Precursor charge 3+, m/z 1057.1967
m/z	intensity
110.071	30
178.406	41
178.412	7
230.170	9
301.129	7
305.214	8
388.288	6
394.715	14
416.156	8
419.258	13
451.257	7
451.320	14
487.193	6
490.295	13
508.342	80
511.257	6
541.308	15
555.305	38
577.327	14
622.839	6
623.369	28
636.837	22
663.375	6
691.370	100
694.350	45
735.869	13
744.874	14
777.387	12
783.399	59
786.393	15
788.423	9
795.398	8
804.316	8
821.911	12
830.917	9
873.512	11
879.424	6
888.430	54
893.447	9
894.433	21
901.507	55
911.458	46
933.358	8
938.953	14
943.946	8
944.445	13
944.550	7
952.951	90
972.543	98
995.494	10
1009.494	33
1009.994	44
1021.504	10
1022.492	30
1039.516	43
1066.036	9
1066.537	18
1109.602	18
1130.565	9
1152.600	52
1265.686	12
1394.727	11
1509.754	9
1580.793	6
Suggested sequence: [+304.2071]-NASNPLAHYDTTADEILQQC[+57.0215]DGK[+304.2071]
ID confidence: secure
Chemical formula: C122[13C]14H215N33[15N]4O47S
Calculated monoisotopic mass: 3168.5643 Da
Precursor error: +1.3 ppm
Bond coverage: 22 of 22
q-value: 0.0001
Precursor neutral mass: 3168.568 Da
Fragment assignments:
110.071 → Imm-H
301.129 → HY internal
305.214 → tag ion
416.156 → HYD internal
419.258 → b1
451.320 → y1
487.193 → AHYD internal
490.295 → b2
508.342 → y2
511.257 → y6-H2O^2
555.305 → b8^2
577.327 → b3
623.369 → y3
636.837 → b9^2
663.375 → a4
691.370 → b4
694.350 → b10^2
735.869 → b11-H2O^2
744.874 → b11^2
783.399 → y4
786.393 → b12-H2O^2
788.423 → b5
795.398 → b12^2
821.911 → b13-H2O^2
830.917 → b13^2
873.512 → a6
879.424 → b14-H2O^2
888.430 → b14^2
893.447 → y5-H2O
894.433 → y5-NH3
901.507 → b6
911.458 → y5
943.946 → b15-H2O^2
944.445 → b15-NH3^2
944.550 → a7
952.951 → b15^2
972.543 → b7
1009.494 → b16^2
1009.994 → b16^2 isotope
1021.504 → y6-H2O
1022.492 → y6-NH3
1039.516 → y6
1066.036 → b17^2
1066.537 → b17^2 isotope
1109.602 → b8
1152.600 → y7
1265.686 → y8
1394.727 → y9
1509.754 → y10
1580.793 → y11

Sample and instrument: Material from Homo sapiens was analysed. Proteolysis: trypsin. For these measurements the instrument was Orbitrap Fusion Lumos and fragmentation was done by HCD.